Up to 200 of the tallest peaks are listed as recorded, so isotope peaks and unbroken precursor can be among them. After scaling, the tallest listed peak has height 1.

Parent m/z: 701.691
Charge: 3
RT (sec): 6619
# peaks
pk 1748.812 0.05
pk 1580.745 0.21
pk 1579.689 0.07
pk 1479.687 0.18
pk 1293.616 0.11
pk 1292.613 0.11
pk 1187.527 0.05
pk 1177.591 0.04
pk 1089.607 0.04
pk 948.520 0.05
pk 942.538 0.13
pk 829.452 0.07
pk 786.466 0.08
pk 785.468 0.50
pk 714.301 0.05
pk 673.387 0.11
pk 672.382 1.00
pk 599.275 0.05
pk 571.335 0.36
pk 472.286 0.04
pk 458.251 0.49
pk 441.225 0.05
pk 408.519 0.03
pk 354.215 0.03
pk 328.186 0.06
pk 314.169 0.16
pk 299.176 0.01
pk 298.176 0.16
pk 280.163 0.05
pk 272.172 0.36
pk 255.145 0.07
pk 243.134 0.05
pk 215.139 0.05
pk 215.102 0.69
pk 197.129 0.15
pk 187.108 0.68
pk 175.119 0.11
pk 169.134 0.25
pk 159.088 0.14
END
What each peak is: 169.134 [int(PV-28)]; 175.119 [y1]; 187.108 [a2]; 197.129 [int(PV)]; 215.102 [b2]; 215.139 [int(LT)]; 255.145 [y2-17]; 272.172 [y2]; 280.163 [int(PVT-18)]; 298.176 [int(PVT)]; 328.186 [b3]; 441.225 [y3-17]; 458.251 [y3]; 571.335 [y4]; 672.382 [y5]; 673.387 [y5 13C]; 785.468 [y6]; 786.466 [y6 13C]; 948.520 [y7]; 1177.591 [y9]; 1292.613 [y10]; 1293.616 [y10 13C]
Putative peptide: DVLPVTWDDNYLTLWPR, high
Mods: none
Elemental formula: C99H143N23O28
Theoretical neutral mass: 2102.0473 Da
Backbone bonds with an ion: 11 of 16
Source protein: Exo-1,4-beta-D-glucosaminidase (SMACR_05835, A0A8S8ZJT7)
Protein positions: 854-870
Precursor neutral mass: 2102.051 Da
Stretches of unproven order: D1-V2, P4-W7, D9-N10

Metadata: Sample from Sordaria macrospora. Sample conditions: strain: R19027 (wild type); genotype: wild type; genome: PRJNA391581; material: mycelium; time: 7 days; medium: BMM liquid medium; method: trypsin digestion, pH 8. The peptides result from digestion with trypsin.